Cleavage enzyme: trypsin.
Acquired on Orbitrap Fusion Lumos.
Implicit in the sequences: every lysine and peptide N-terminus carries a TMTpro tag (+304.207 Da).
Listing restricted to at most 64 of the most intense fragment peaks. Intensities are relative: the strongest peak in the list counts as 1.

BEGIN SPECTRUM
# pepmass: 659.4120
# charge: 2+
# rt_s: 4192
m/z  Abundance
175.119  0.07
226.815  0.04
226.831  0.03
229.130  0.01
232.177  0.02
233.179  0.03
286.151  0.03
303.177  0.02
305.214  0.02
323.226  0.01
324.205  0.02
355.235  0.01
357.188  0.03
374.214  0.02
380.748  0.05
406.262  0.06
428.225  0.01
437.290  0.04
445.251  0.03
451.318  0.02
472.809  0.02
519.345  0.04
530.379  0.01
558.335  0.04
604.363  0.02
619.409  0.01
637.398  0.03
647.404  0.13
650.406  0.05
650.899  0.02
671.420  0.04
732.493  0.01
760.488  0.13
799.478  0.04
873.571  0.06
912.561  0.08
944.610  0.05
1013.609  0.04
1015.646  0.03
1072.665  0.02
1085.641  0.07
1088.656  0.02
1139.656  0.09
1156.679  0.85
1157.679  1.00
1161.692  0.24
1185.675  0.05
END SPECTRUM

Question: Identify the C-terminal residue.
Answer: Arginine, i.e. R.

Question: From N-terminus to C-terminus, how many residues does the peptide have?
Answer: Residue count: 10.

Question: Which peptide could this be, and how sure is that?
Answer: TLQLLAAGAR
Estimated confidence: 0.99

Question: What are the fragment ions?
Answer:
ion	m/z
y1	175.119
y2-NH3	229.130
y3-NH3	286.151
y3	303.177
cleaved tag	305.214
int(LQL)	355.235
y4-NH3	357.188
y4	374.214
b1	406.262
y5-NH3	428.225
y5	445.251
b2	519.345
y6	558.335
a3	619.409
b3	647.404
precursor-H2O++	650.406
precursor-NH3++	650.899
y7	671.420
a4	732.493
b4	760.488
y8	799.478
b5	873.571
y9	912.561
b6	944.610
b7	1015.646
b8	1072.665

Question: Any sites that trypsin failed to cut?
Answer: Zero missed sites.

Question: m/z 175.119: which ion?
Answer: m/z: 175.119 | Ion: y1 | Description: the last residue (R), charge 1+

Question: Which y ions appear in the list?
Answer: y1, y3, y4, y5, y6, y7, y8 and y9.

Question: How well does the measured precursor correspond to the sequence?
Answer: Calculation gives m/z 659.4123, hence an error of -0.5 ppm.